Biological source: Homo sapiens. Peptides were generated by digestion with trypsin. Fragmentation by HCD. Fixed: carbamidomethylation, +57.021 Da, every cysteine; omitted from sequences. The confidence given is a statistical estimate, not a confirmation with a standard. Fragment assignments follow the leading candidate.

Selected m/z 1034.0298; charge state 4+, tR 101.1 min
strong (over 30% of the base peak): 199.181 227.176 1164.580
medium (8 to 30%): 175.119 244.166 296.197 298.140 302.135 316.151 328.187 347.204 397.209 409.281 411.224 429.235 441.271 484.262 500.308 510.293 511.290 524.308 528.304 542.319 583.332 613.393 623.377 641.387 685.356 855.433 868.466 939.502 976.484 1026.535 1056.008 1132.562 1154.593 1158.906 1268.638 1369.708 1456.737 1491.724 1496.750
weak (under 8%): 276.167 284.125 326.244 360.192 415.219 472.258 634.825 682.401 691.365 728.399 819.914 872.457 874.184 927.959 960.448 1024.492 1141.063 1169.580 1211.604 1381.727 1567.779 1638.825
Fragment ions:
y1: 175.12
y2: 276.17
y3: 347.20
y4: 484.26
y5: 583.33
y6: 682.40
y8: 868.47
y9: 939.50
y10: 1026.54
y11: 1154.59
y12: 1268.64
y12++: 634.83
y13: 1381.73
y13++: 691.37
y14: 1496.75
y15: 1567.78
y16: 1638.83
y16++: 819.91
y17++: 855.43
y19++: 976.48
y22++: 1141.06
y33+++: 1164.58
b2: 227.18
b3: 326.24
b4: 441.27
b5: 528.30
b6: 641.39
b5-H2O: 510.29
b6-H2O: 623.38
a2: 199.18
a5: 500.31
a6: 613.39
VDS-H2O internal: 284.13
DSL-H2O internal: 298.14
VDS internal: 302.14
DSL internal: 316.15
LVD internal: 328.19
LVDS internal: 415.22
PPSTK internal: 511.29
Best candidate: LLVDSLPPSTKPFQEAQSELNQAAADLNQSAGEVVHATR isolated at M+1 90%
Modifications: none | Explained intensity: 67% | Source protein: Talin-2 (TLN2, Q9Y4G6) | Measured neutral mass: 4132.090 Da (M+1 peak)